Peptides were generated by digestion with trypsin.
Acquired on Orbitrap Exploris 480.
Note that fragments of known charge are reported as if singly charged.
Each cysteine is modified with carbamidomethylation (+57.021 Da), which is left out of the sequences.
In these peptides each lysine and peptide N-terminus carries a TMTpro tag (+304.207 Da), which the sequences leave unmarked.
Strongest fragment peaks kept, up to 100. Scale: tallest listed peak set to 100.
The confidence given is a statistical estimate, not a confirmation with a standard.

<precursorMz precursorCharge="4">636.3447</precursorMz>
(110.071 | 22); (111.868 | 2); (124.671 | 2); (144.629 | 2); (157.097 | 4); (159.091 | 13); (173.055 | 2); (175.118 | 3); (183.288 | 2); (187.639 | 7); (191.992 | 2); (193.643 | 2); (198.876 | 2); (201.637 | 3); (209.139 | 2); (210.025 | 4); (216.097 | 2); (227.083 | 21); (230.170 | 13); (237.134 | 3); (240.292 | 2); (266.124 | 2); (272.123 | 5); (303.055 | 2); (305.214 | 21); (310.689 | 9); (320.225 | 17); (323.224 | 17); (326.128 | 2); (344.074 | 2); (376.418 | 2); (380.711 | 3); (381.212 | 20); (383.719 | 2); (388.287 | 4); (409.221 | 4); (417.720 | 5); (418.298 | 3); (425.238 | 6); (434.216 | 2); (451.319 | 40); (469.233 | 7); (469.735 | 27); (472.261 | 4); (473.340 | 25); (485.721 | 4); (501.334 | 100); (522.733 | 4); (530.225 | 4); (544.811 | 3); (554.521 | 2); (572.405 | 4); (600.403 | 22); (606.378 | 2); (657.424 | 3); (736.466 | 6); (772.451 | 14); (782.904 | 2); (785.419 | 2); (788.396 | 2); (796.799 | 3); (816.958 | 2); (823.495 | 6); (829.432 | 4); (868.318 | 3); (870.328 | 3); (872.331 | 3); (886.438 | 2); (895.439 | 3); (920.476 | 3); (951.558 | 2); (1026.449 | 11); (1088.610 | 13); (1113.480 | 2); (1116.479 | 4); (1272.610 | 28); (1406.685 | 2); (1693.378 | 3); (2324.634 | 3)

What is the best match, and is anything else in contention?
PVVGDNGSGMHVHQSVWK
Est. probability: 99%

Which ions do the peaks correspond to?
- immonium H, 110.071
- internal-VG, 157.097
- immonium W, 159.091
- internal-GD, 173.055
- internal-HV-CO, 209.139
- internal-QS, 216.097
- internal-HV, 237.134
- internal-HQ, 266.124
- internal-VGD, 272.123
- whole tag, 305.214
- y2-NH3^2, 310.689
- internal-GMH, 326.128
- y1, 451.319
- a2, 473.340
- b2, 501.334
- y6^2, 544.811
- a3, 572.405
- b3, 600.403
- b4, 657.424
- y3, 736.466
- b5, 772.451
- y4, 823.495
- b15-NH3^2, 895.439
- y5, 951.558
- y6, 1088.610